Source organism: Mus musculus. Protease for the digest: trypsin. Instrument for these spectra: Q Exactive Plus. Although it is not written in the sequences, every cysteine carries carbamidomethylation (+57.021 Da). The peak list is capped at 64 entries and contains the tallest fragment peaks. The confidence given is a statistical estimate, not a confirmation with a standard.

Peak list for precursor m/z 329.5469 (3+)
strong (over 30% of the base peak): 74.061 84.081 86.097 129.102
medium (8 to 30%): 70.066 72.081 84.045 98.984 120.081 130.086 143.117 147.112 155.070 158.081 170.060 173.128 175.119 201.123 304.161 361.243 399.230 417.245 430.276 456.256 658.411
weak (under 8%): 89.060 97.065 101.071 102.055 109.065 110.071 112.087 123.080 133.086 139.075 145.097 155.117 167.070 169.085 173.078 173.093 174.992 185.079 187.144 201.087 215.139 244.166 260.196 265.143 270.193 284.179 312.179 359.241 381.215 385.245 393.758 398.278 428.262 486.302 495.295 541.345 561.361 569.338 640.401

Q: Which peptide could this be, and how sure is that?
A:
1) TVKPSLTLK: 99%

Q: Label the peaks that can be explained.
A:
m/z 86.097: imm(L/I)
m/z 129.102: y1-H2O
m/z 84.081: imm(K-NH3)
m/z 74.061: y1^2
m/z 130.086: y1-NH3
m/z 173.128: a2
m/z 658.411: y6
m/z 147.112: y1
m/z 70.066: imm(P)
m/z 201.123: b2
m/z 72.081: imm(V)
m/z 361.243: y3
m/z 187.144: int. LT-CO
m/z 260.196: y2
m/z 640.401: y6-H2O
m/z 215.139: int. LT
m/z 393.758: y7^2
m/z 495.295: b5-H2O
m/z 561.361: y5
m/z 385.245: y7-NH3^2

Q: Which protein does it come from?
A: ATPase family gene 2 protein homolog B (Afg2b, A0A7N9VSG0), residues 720 to 728.

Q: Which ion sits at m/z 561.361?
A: The ion y5 gives the peak at m/z 561.361; it corresponds to the last 5 residues (SLTLK), charge 1+.

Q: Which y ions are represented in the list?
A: y1, y2, y3, y5, y6 and y7.